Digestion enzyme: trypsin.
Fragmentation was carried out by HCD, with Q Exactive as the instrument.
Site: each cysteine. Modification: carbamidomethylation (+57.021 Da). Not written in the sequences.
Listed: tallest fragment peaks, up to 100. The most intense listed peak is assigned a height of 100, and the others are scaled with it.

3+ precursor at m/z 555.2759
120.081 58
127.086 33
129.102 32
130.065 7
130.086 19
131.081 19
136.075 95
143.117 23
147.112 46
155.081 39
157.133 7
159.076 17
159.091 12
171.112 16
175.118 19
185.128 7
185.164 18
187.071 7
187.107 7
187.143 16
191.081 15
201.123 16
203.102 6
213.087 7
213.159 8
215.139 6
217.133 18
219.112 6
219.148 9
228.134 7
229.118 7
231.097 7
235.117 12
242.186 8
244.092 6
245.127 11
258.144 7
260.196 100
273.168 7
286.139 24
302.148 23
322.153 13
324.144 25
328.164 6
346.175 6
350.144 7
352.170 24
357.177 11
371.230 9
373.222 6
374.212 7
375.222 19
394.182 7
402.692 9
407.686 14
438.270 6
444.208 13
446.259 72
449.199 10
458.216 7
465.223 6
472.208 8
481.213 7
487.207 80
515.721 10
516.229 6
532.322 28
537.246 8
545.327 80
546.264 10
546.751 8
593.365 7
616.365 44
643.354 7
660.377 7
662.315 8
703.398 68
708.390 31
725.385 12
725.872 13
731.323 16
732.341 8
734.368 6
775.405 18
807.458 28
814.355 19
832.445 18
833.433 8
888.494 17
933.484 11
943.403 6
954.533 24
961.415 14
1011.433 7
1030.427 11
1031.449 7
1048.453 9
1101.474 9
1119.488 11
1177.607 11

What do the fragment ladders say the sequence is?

The precursor ion at m/z 555.2759 carries charge 3+, so its neutral mass is 1662.806 Da.

y series read C-terminus first; origin at water plus a proton (19.018):
y1 147.112: +128.094 = K
y2 260.196: +113.084 = L/I
y3 375.222: +115.026 = D
y4 446.259: +71.037 = A
y5 545.327: +99.068 = V
y6 616.365: +71.038 = A
y7 703.398: +87.033 = S
y8 832.445: +129.047 = E
y9 933.484: +101.039 = T
y11 1177.607: +244.123 = a gap that could be F + P, or L/I + M
Last y ion to MH+: 486.21 = a stretch of undetermined residues

b-ion series, N-terminus onward, starting at 1.007 (a proton):
b2 350.144: +349.137 = a gap that could be W + Y
b3 487.207: +137.063 = H
b5 731.323: +244.116 = a gap that could be F + P, or L/I + M
b7 961.415: +230.092 = a gap that could be E + T, or M + V
b8 1048.453: +87.038 = S
b9 1119.488: +71.035 = A

Together the steps give (349.137 Da)H(244.116 Da)TESAVADLK, with each open stretch written as its mass. Read L as L or I.

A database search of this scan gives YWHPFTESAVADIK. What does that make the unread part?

349.137: YW, 349.143 by calculation
244.116: PF, 244.121 by calculation
Whole peptide: calculated 1662.804 Da, measured 1662.806.

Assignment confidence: 99%
Explained peaks:
120.081: immonium F
129.102: y1-H2O
130.086: y1-NH3
131.081: int. SA-CO
136.075: immonium Y
143.117: int. AV-CO
147.112: y1
159.076: int. SA
159.091: immonium W
171.112: int. AV
187.071: int. AD
201.123: int. DI-CO
203.102: int. TE-CO
213.087: int. TE-H2O
217.133: int. PF-CO
229.118: int. DI
231.097: int. TE
235.117: int. HP
242.186: y2-H2O
245.127: int. PF
258.144: int. SAV
260.196: y2
273.168: y5++
286.139: int. VAD
322.153: a2
324.144: int. WH
328.164: int. PFT-H2O
346.175: int. PFT
350.144: b2
357.177: int. AVAD
375.222: y3
407.686: b6-H2O++
446.259: y4
472.208: b7-H2O++
481.213: b7++
487.207: b3
515.721: b8-H2O++
545.327: y5
616.365: y6
703.398: y7
731.323: b5
814.355: b6-H2O
832.445: y8
933.484: y9
943.403: b7-H2O
961.415: b7
1030.427: b8-H2O
1048.453: b8
1101.474: b9-H2O
1119.488: b9
1177.607: y11